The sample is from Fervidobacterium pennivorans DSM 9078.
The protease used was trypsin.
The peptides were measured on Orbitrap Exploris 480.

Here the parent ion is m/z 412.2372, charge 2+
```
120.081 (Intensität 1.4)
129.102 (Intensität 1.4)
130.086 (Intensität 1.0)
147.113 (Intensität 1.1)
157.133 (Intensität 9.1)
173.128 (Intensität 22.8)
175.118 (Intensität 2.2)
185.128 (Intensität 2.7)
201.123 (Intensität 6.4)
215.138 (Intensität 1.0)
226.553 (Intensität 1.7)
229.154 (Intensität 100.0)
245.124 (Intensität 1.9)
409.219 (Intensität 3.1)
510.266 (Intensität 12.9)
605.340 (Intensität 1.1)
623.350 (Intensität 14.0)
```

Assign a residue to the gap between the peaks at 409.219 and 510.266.
Between the peaks lies a gap of 101.047, matching threonine (T), for which the residue mass is 101.048.

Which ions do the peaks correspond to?
F immonium = 120.081; a2 = 173.128; y1 = 175.118; b2 = 201.123; y2-NH3 = 245.124; y3 = 409.219; y4 = 510.266; y5-H2O = 605.340; y5 = 623.350

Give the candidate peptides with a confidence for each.
SLITFSR
Probability correct: 0.99

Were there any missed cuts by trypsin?
No site was missed.

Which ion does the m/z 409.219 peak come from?
At m/z 409.219 the ion is y3, which denotes the last 3 residues (FSR), charge 1+.

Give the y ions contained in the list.
y1, y3, y4 and y5.